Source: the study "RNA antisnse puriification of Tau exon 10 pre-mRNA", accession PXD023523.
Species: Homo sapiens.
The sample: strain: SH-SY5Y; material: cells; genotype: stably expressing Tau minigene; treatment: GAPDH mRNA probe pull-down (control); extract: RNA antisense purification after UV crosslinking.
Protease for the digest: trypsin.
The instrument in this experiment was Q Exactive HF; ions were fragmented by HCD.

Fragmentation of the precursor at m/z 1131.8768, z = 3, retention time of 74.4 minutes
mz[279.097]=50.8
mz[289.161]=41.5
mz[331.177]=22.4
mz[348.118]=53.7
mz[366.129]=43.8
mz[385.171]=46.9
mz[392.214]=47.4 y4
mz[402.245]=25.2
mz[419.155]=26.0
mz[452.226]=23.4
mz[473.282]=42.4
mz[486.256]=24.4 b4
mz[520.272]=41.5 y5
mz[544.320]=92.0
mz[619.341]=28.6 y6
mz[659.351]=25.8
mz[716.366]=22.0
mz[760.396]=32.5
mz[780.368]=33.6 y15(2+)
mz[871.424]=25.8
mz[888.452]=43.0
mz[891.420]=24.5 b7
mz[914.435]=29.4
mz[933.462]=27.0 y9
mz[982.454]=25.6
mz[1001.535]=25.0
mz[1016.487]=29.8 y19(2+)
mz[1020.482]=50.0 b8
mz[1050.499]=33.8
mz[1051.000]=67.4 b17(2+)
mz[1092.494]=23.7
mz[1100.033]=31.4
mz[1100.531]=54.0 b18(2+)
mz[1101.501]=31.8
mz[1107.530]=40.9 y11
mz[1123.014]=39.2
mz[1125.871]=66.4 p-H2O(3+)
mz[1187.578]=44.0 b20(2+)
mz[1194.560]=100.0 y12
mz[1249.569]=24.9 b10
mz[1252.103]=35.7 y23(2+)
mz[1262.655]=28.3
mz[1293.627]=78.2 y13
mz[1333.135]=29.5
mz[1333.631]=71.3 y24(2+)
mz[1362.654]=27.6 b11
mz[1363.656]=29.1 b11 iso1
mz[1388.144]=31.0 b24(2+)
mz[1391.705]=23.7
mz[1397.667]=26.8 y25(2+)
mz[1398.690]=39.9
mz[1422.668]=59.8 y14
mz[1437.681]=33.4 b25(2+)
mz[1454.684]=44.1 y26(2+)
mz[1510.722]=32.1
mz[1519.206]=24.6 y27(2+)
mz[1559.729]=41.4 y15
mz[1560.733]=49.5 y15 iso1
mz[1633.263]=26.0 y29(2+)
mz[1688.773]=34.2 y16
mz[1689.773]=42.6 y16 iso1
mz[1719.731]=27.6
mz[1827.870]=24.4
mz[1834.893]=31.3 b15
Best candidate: KDIENQYETQITQ[Deamidated]IEHEVSSSGQEVQSSAK (more likely than not); or KDIENQYETQITQIEHEVSSSGQEVQSSAK picked at isotope +1 (less likely)
Protein: Keratin, type I cytoskeletal 9 (KRT9, P35527)